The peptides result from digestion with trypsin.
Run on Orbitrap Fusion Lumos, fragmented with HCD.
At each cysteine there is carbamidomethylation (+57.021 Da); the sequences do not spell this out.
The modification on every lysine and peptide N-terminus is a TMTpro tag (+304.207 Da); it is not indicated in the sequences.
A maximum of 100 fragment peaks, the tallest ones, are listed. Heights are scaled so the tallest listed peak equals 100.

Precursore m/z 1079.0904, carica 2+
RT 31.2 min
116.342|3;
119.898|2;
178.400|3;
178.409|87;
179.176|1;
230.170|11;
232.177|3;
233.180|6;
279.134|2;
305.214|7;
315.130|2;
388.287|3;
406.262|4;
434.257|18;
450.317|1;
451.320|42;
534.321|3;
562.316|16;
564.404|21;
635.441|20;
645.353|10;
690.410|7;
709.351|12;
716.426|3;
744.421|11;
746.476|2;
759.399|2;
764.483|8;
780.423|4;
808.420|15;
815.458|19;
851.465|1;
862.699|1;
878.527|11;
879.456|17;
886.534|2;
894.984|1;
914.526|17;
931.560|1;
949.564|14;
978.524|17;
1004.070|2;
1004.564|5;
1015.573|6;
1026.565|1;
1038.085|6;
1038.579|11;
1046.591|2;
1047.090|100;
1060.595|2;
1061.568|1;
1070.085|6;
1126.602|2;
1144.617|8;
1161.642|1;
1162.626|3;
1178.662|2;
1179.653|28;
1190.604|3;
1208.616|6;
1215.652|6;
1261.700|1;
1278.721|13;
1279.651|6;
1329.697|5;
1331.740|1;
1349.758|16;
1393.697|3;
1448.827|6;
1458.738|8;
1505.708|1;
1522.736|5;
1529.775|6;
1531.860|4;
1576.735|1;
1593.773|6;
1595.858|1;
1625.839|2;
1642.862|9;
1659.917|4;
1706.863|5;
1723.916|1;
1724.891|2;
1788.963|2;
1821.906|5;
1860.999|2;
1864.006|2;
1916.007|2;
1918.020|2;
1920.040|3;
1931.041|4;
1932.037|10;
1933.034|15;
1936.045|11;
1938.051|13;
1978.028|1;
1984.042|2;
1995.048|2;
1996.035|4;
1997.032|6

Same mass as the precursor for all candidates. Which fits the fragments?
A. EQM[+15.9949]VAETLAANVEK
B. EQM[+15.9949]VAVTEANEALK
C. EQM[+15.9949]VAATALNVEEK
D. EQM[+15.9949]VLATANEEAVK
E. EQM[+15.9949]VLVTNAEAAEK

B
The number of matched b and y ions is 12 for A, 24 for B, 12 for C, 10 for D and 11 for E.

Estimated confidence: secure
Peak labels: 451.320 y(1); 564.404 y(2); 635.441 y(3); 764.483 y(4); 878.527 y(5); 949.564 y(6); 1179.653 y(8); 1278.721 y(9); 1349.758 y(10); 1448.827 y(11); 1595.858 y(12); 1723.916 y(13); 434.257 b(1); 562.316 b(2); 709.351 b(3); 808.420 b(4); 879.456 b(5); 978.524 b(6); 1208.616 b(8); 1279.651 b(9); 1393.697 b(10); 1522.736 b(11); 1593.773 b(12); 1706.863 b(13); 746.476 y(4)-H2O; 931.560 y(6)-H2O; 1060.595 y(7)-H2O; 1161.642 y(8)-H2O; 1162.626 y(8)-NH3; 1261.700 y(9)-NH3; 1331.740 y(10)-H2O; 1531.860 y(12)-CH4SO; 1659.917 y(13)-CH4SO; 645.353 b(3)-CH4SO; 744.421 b(4)-CH4SO; 815.458 b(5)-CH4SO; 914.526 b(6)-CH4SO; 1015.573 b(7)-CH4SO; 1061.568 b(7)-H2O; 1144.617 b(8)-CH4SO; 1190.604 b(8)-H2O; 1215.652 b(9)-CH4SO; 1329.697 b(10)-CH4SO; 1458.738 b(11)-CH4SO; 1505.708 b(11)-NH3; 1529.775 b(12)-CH4SO; 1576.735 b(12)-NH3; 1642.862 b(13)-CH4SO; 406.262 a(1); 534.321 a(2); 780.423 a(4); 851.465 a(5); 1047.090 p-CH4SO++; 1070.085 p-H2O++; 315.130 internal-EAN; 305.214 intact tag